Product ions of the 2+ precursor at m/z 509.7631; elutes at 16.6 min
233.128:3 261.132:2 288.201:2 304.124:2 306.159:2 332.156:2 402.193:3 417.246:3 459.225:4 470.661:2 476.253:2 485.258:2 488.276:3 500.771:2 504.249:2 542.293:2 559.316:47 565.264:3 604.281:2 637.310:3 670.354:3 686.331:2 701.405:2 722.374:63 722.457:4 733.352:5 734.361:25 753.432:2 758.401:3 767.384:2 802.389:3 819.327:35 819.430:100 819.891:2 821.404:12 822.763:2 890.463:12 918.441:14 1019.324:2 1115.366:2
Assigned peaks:
288.20	y2
417.25	y3
488.28	y4
559.32	y5
722.37	y6
819.43	y7
890.46	y8
542.29	y5-17
802.39	y7-17
500.77	parent-18^2+
332.16	internal-APY
Proposed sequence: GAAPYAAELR (high, 99%)
PTMs: none
Calculated monoisotopic mass: 1017.5243 Da
Precursor mass error: -12.5 ppm
Cleavages seen: 7 of 9
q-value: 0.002
Source protein: 26S proteasome regulatory subunit 7 homolog (PDIGIT_LOCUS4558, A0A9W4U9Z1)
Residues: 41-50
Measured neutral mass: 1017.512 Da
Peptide ends: one end was not made by the enzyme
Residues whose order the peaks leave open: G1-A2, L9-R10

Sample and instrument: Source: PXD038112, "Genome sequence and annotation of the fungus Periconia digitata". Origin (species): Periconia digitata. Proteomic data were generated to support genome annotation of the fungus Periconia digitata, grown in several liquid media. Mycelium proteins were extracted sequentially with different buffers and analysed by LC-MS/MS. Recorded for this sample: strain: Y3 (CNCM I-4278); material: mycelium. The proteins underwent trypsin digestion. Spectra from timsTOF Pro.